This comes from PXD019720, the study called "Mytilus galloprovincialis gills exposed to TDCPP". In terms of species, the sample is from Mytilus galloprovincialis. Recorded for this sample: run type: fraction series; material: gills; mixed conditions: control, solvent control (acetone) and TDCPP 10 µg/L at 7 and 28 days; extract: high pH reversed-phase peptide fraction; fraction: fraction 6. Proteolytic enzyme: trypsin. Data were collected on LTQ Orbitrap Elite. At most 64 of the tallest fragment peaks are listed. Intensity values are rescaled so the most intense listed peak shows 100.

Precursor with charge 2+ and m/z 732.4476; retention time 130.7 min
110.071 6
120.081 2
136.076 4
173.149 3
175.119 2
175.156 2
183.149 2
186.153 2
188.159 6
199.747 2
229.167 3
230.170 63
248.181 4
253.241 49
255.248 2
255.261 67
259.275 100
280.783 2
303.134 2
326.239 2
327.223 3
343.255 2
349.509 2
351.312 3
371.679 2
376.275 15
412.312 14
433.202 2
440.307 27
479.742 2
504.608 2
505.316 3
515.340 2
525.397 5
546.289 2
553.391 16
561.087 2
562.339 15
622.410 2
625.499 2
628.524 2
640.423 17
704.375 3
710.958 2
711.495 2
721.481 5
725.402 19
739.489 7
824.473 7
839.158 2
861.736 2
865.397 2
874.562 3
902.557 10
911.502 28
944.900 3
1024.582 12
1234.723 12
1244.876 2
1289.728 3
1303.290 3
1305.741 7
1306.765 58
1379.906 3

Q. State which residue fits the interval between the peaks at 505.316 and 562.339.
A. The residue matching the gap of 57.023 is glycine (G), residue mass 57.021.

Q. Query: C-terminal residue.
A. Lysine, symbol K.

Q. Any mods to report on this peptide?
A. Yes. The peptide carries the following: a TMT 6/10/11-plex tag on the N-terminus and a TMT 6/10/11-plex tag on K9.

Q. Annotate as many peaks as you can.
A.
376.275	y1 +K(+229.16)
505.316	y2 +E
562.339	y3 +G
725.402	y4 +Y
824.473	y5 +V
911.502	y6 +S
1024.582	y7 +I
327.223	b1 +(+229.16)-P
440.307	b2 +L
553.391	b3 +I
640.423	b4 +S
739.489	b5 +V
902.557	b6 +Y
622.410	b4-H2O
721.481	b5-H2O
412.312	a2
525.397	a3
711.495	a5
874.562	a6
136.076	imm(Y)
230.170	whole tag

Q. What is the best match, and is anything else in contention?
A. (+229.16)-PLISVYGEK(+229.16)
Assignment confidence: 0.99
Could also be: none close

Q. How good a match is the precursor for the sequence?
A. The theoretical value, m/z 732.4473, yields a relative error of +0.4 ppm.

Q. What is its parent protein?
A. Large subunit ribosomal protein L4e (MGAL_10B017633, A0A8B6BT14), residues 374 to 382 (shared; other genes: 1).